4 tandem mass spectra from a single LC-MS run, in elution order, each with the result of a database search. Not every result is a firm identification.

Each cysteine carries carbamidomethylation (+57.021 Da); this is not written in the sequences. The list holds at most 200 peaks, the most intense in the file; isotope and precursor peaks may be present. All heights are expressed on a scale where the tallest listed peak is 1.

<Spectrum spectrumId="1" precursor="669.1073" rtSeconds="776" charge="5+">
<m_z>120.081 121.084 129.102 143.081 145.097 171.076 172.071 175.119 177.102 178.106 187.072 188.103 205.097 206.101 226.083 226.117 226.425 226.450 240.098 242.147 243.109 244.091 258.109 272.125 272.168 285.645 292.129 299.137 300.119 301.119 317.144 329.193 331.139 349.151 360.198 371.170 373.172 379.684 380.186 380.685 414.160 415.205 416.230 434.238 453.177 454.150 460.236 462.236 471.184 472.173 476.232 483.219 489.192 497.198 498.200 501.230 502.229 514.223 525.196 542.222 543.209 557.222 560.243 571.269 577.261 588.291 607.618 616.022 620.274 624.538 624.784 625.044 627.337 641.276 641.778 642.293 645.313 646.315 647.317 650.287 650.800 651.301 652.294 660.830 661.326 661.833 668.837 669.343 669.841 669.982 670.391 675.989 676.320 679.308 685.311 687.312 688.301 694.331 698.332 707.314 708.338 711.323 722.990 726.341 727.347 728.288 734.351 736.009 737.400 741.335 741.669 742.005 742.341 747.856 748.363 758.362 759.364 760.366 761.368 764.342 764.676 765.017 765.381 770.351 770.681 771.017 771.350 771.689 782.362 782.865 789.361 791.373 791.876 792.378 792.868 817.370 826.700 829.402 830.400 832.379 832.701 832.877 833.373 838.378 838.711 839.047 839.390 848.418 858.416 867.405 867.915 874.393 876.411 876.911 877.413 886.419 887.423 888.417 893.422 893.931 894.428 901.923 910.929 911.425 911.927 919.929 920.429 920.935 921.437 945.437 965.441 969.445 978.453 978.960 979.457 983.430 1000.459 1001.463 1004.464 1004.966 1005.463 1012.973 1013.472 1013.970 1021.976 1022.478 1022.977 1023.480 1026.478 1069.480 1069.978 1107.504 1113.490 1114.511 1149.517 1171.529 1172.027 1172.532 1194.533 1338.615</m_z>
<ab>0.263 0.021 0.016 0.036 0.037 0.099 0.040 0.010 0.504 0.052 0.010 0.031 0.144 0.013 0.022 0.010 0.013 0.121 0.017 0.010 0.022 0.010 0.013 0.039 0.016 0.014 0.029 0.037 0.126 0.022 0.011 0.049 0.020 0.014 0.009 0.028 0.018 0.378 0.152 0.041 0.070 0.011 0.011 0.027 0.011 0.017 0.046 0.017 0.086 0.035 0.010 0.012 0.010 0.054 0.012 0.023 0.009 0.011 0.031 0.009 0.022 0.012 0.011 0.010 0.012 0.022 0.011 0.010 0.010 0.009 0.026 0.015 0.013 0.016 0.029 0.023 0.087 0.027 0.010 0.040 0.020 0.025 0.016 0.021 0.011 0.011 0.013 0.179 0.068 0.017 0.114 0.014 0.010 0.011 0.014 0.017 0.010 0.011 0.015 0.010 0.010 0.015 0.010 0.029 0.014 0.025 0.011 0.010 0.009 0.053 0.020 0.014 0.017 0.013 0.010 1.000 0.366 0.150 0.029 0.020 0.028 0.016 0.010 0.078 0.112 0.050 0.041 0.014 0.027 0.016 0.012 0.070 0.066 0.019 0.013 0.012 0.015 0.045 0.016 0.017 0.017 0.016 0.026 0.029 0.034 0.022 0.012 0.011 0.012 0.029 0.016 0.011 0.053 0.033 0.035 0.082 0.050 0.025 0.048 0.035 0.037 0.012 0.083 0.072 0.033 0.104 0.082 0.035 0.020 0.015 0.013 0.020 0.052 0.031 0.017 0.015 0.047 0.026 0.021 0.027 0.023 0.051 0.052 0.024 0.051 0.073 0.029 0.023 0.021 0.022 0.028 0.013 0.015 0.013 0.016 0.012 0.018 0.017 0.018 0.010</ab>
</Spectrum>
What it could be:
- GFSGLDGAKGDAGP(ox)AGPKGEP(ox)GSP(ox)GENGAP(ox)GQMGPR, probability 0.20
- GFSGLDGAKGDAGPAGP(ox)KGEP(ox)GSP(ox)GENGAP(ox)GQMGPR, probability 0.10
Assignments for the first candidate: 120.081 is imm. F, 121.084 is imm. F M+1, 143.081 is int. GP(ox)-CO, 171.076 is int. GP(ox), 172.071 is int. NG, 175.119 is y1, 177.102 is a2, 178.106 is a2 M+1, 187.072 is int. DA, 205.097 is b2, 206.101 is b2 M+1, 226.083 is int. EN-H2O, 226.117 is int. AGP, 240.098 is int. P(ox)GS-H2O, 243.109 is int. NGA, 244.091 is int. EN, 258.109 is int. P(ox)GS, 272.168 is y2, 292.129 is b3, 299.137 is int. P(ox)GQ, 300.119 is int. GEP(ox), 301.119 is int. GEP(ox) M+1, 329.193 is y3, 331.139 is b4-H2O, 349.151 is b4, 371.170 is y7-NH3 2+, 373.172 is int. SGLD, 379.684 is y7 2+, 380.186 is y7 2+ M+1, 380.685 is y7 2+ M+2, 414.160 is int. P(ox)GEN, 415.205 is y8 2+, 434.238 is a5, 460.236 is y4, 462.236 is b5, 471.184 is int. P(ox)GENG, 542.222 is int. P(ox)GENGA, 557.222 is int. P(ox)GSP(ox)GE, 571.269 is y5-NH3, 577.261 is b6, 588.291 is y5, 641.778 is y13-NH3 2+, 645.313 is y6, 646.315 is y6 M+1, 647.317 is y6 M+2, 650.287 is y13 2+, 650.800 is b15-NH3 2+, 651.301 is b15-NH3 2+ M+1, 679.308 is b16-NH3 2+, 687.312 is b8-H2O, 741.335 is y7-NH3, 742.341 is y7-NH3 M+1, 758.362 is y7, 759.364 is y7 M+1, 760.366 is y7 M+2, 761.368 is y7 M+3, 829.402 is y8, 830.400 is y8 M+1, 838.378 is b28 3+, 838.711 is b28 3+ M+1, 839.047 is b28 3+ M+2, 886.419 is y9, 887.423 is y9 M+1, 893.422 is b20 2+, 893.931 is b20 2+ M+1, 894.428 is b20 2+ M+2, 969.445 is b22-H2O 2+, 978.453 is b22 2+, 978.960 is b22 2+ M+1, 979.457 is b22 2+ M+2, 983.430 is y10-NH3, 1000.459 is y10, 1001.463 is y10 M+1, 1021.976 is b23 2+, 1022.478 is b23 2+ M+1, 1022.977 is b23 2+ M+2, 1023.480 is b23 2+ M+3, 1114.511 is p 3+, 1171.529 is b26 2+, 1172.027 is b26 2+ M+1, 1172.532 is b26 2+ M+2

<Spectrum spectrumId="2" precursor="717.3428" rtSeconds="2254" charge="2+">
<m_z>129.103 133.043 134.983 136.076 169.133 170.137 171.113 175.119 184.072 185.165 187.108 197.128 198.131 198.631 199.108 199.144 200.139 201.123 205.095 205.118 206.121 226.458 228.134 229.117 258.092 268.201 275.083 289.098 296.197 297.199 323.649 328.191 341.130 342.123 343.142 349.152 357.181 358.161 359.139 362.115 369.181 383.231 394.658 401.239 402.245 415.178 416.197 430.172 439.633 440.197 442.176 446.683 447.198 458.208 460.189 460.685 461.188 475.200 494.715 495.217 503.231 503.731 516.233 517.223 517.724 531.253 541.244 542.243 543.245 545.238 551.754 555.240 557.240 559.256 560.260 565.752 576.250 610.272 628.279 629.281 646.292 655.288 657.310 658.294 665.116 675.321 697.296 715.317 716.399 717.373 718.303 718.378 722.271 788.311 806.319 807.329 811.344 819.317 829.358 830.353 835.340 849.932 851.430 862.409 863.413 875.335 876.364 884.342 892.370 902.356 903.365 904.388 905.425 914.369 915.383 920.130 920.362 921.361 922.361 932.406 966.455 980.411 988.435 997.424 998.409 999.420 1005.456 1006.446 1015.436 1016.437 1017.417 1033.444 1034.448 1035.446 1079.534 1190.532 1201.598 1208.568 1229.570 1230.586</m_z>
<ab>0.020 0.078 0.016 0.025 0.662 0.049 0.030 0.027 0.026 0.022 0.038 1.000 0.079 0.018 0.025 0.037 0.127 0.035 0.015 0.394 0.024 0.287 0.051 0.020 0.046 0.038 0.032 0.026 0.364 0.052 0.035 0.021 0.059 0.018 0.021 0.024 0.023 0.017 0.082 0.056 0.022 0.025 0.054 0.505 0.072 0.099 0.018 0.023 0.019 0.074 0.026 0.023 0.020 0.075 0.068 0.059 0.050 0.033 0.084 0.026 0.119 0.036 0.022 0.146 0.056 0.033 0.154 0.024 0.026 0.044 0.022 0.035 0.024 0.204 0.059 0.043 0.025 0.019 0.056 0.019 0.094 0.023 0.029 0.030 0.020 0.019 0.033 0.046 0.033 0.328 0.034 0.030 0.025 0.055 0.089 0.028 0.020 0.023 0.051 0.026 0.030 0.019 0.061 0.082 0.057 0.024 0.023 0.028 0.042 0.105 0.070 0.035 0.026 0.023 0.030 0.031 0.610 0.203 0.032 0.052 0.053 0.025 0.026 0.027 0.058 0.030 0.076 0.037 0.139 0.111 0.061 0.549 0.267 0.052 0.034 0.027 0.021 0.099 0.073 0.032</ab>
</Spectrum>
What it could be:
- TPCTVSCNIPVVS, probability 0.99
Assignments: 133.043 is imm. C(cam), 171.113 is a2, 187.108 is y2-H2O, 199.108 is b2, 205.118 is y2, 206.121 is y2 M+1, 296.197 is int. PVV, 297.199 is int. PVV M+1, 341.130 is b3-H2O, 359.139 is b3, 362.115 is int. SCN, 383.231 is y4-H2O, 401.239 is y4, 402.245 is y4 M+1, 442.176 is b4-H2O, 458.208 is int. PCTV, 460.189 is b4, 475.200 is int. SCNI, 541.244 is b5-H2O, 542.243 is b5-H2O M+1, 545.238 is int. PCTVS, 559.256 is b5, 560.260 is b5 M+1, 628.279 is b6-H2O, 629.281 is b6-H2O M+1, 646.292 is b6, 788.311 is b7-H2O, 806.319 is b7, 807.329 is b7 M+1, 892.370 is a8, 902.356 is b8-H2O, 903.365 is b8-H2O M+1, 920.362 is b8, 921.361 is b8 M+1, 922.361 is b8 M+2, 1005.456 is a9, 1015.436 is b9-H2O, 1016.437 is b9-H2O M+1, 1033.444 is b9, 1034.448 is b9 M+1, 1035.446 is b9 M+2, 1229.570 is b11

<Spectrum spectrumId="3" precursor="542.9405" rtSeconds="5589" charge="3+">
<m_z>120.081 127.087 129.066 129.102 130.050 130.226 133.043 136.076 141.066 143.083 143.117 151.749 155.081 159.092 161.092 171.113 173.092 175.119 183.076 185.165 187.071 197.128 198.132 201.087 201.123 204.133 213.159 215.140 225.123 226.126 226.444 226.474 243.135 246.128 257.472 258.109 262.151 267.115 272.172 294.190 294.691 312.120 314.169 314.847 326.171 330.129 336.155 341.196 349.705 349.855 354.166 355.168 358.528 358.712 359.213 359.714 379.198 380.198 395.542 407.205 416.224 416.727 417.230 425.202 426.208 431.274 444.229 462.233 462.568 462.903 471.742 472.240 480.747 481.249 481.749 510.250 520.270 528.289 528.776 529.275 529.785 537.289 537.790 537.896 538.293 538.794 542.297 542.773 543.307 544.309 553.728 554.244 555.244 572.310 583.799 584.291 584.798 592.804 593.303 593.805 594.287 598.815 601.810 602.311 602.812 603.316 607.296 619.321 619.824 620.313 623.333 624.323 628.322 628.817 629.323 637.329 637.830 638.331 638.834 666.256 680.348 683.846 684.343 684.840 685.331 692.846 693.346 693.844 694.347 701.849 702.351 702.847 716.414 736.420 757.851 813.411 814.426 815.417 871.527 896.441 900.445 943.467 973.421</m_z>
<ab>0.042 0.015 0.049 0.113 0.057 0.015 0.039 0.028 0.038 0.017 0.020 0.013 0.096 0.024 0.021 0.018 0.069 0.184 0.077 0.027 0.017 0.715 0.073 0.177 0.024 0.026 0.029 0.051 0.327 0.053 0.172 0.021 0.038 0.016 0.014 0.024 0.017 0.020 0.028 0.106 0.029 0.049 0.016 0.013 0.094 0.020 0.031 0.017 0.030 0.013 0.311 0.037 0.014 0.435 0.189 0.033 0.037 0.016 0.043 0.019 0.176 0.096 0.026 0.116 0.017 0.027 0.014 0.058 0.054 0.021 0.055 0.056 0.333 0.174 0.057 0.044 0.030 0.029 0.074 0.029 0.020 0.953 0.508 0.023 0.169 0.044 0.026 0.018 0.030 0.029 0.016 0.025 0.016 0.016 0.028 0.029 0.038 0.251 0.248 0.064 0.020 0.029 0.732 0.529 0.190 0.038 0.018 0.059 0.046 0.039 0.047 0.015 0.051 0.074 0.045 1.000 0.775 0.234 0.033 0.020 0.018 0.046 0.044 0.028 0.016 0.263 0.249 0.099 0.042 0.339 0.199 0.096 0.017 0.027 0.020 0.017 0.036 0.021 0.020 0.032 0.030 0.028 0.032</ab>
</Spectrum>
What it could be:
- ELE(-h2o)AELEDERKQR, probability 0.80
- E(-h2o)LEAELEDERKQR, probability 0.10
Assignments for the first candidate: 155.081 is int. E(-h2o)A-CO, 173.092 is int. AE-CO, 175.119 is y1, 183.076 is int. E(-h2o)A, 201.087 is int. AE, 215.140 is a2, 225.123 is b2-H2O, 226.126 is b2-H2O M+1, 243.135 is b2, 294.190 is y4 2+, 294.691 is y4 2+ M+1, 312.120 is int. E(-h2o)AE, 314.169 is int. AEL, 326.171 is a3, 336.155 is b3-H2O, 349.705 is y5-H2O 2+, 354.166 is b3, 355.168 is b3 M+1, 358.712 is y5 2+, 359.213 is y5 2+ M+1, 359.714 is y5 2+ M+2, 416.224 is y6 2+, 416.727 is y6 2+ M+1, 417.230 is y6 2+ M+2, 425.202 is b4, 426.208 is b4 M+1, 431.274 is y3, 462.233 is y11 3+, 462.568 is y11 3+ M+1, 462.903 is y11 3+ M+2, 471.742 is y7-H2O 2+, 472.240 is y7-NH3 2+, 480.747 is y7 2+, 481.249 is y7 2+ M+1, 481.749 is y7 2+ M+2, 528.289 is y8-H2O 2+, 528.776 is y8-NH3 2+, 529.275 is int. DERK, 537.289 is y8 2+, 537.790 is y8 2+ M+1, 538.293 is y8 2+ M+2, 538.794 is y8 2+ M+3, 554.244 is b5, 555.244 is b5 M+1, 592.804 is y9-H2O 2+, 593.303 is y9-H2O 2+ M+1, 593.805 is y9-H2O 2+ M+2, 601.810 is y9 2+, 602.311 is y9 2+ M+1, 602.812 is y9 2+ M+2, 603.316 is y9 2+ M+3, 628.322 is y10-H2O 2+, 628.817 is y10-NH3 2+, 629.323 is y10-NH3 2+ M+1, 637.329 is y10 2+, 637.830 is y10 2+ M+1, 638.331 is y10 2+ M+2, 638.834 is y10 2+ M+3, 683.846 is y11-H2O 2+, 684.343 is y11-H2O 2+ M+1, 684.840 is y11-H2O 2+ M+2, 692.846 is y11 2+, 693.346 is y11 2+ M+1, 693.844 is y11 2+ M+2, 694.347 is y11 2+ M+3, 716.414 is y5, 814.426 is y6-NH3, 943.467 is y7-NH3

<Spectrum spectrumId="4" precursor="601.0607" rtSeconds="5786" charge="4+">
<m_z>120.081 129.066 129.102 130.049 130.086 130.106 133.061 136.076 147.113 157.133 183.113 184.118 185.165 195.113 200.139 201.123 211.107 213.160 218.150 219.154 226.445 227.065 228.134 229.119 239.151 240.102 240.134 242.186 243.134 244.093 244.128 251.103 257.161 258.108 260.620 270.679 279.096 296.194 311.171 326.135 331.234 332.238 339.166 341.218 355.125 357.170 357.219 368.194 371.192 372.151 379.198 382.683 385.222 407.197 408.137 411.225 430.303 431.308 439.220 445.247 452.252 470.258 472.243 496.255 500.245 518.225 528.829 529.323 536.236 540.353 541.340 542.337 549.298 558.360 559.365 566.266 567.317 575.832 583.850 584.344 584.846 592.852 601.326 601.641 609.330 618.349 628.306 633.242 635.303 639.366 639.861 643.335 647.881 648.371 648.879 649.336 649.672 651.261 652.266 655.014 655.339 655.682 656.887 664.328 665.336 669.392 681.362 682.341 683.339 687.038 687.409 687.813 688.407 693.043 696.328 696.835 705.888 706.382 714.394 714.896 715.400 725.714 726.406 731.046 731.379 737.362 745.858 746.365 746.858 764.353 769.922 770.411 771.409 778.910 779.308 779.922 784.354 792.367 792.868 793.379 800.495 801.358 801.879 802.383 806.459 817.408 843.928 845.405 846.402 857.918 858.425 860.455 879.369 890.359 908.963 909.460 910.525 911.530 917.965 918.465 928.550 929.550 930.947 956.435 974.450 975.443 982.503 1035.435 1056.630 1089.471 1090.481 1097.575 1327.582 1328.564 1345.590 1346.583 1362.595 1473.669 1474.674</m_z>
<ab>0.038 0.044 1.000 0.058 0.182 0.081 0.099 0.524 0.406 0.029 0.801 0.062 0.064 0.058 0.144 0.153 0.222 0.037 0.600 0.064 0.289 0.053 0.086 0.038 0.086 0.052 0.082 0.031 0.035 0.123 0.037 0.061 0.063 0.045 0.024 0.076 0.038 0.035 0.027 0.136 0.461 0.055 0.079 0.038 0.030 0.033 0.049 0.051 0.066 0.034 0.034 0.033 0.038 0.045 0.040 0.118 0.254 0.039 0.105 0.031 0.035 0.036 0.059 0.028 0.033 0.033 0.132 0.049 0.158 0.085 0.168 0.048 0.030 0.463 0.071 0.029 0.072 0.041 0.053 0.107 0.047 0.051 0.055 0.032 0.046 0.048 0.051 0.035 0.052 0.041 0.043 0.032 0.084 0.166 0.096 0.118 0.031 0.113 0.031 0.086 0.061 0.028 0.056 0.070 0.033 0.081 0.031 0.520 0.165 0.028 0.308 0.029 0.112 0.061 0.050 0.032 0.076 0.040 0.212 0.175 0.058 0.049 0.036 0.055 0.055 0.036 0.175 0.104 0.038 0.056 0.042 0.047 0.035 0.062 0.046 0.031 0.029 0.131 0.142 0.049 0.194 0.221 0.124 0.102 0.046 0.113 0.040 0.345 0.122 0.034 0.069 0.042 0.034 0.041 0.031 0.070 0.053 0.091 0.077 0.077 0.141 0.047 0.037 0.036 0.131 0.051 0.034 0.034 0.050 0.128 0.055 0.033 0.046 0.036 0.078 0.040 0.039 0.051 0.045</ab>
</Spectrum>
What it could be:
- EVD(-h2o)LKDYEDQQKQLEQVIAK, probability 0.45
- E(-h2o)VDLKDYEDQQKQLEQVIAK, probability 0.20
- EVDLKD(-h2o)YEDQQKQLEQVIAK, probability 0.20
Assignments for the first candidate: 129.102 is y1-H2O, 130.086 is y1-NH3, 130.106 is y1-H2O M+1, 136.076 is imm. Y, 147.113 is y1, 185.165 is int. VI-CO, 200.139 is y2-H2O, 201.123 is a2, 211.107 is b2-H2O, 213.160 is int. VI, 218.150 is y2, 219.154 is y2 M+1, 228.134 is int. QV, 229.119 is b2, 242.186 is int. LK, 243.134 is int. LE, 244.093 is int. DQ, 244.128 is int. KD, 251.103 is int. DY-CO, 257.161 is int. QK, 258.108 is int. EQ, 279.096 is int. DY, 326.135 is b3, 331.234 is y3, 332.238 is y3 M+1, 341.218 is int. QVI, 371.192 is int. QLE, 372.151 is int. DQQ, 385.222 is int. QQK, 411.225 is a4, 430.303 is y4, 431.308 is y4 M+1, 439.220 is b4, 470.258 is int. LEQV, 500.245 is int. DQQK, 528.829 is y9 2+, 536.236 is b9-H2O 2+, 541.340 is y5-NH3, 549.298 is b5-H2O, 558.360 is y5, 559.365 is y5 M+1, 567.317 is b5, 583.850 is y10-H2O 2+, 584.344 is y10-NH3 2+, 584.846 is y10-NH3 2+ M+1, 592.852 is y10 2+, 647.881 is y11-H2O 2+, 648.371 is y11-NH3 2+, 648.879 is y11-NH3 2+ M+1, 655.014 is y16 3+, 656.887 is y11 2+, 664.328 is b6-H2O, 665.336 is b6-H2O M+1, 669.392 is y6-H2O, 682.341 is b6, 683.339 is b6 M+1, 687.409 is y6, 688.407 is y6 M+1, 705.888 is y12-NH3 2+, 714.394 is y12 2+, 714.896 is y12 2+ M+1, 715.400 is y12 2+ M+2, 769.922 is y13-H2O 2+, 770.411 is y13-NH3 2+, 778.910 is y13 2+, 792.367 is b13-H2O 2+, 792.868 is b13-NH3 2+, 800.495 is y7, 817.408 is a7, 845.405 is b7, 846.402 is b7 M+1, 857.918 is b14 2+, 858.425 is b14 2+ M+1, 860.455 is y14 2+, 908.963 is y15-H2O 2+, 909.460 is y15-NH3 2+, 910.525 is y8-H2O, 911.530 is y8-NH3, 917.965 is y15 2+, 918.465 is y15 2+ M+1, 928.550 is y8, 929.550 is y8 M+1, 956.435 is b8-H2O, 974.450 is b8, 1056.630 is y9, 1089.471 is b9, 1090.481 is b9 M+1, 1327.582 is b11-H2O, 1328.564 is b11-NH3, 1345.590 is b11, 1346.583 is b11 M+1, 1473.669 is b12, 1474.674 is b12 M+1

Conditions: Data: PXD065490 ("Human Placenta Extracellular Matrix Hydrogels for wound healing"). The sample was prepared from Homo sapiens. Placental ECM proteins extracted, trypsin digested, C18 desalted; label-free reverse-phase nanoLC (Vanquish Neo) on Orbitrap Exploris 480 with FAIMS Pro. enzyme=trypsin. MS instrument: Orbitrap Exploris 480.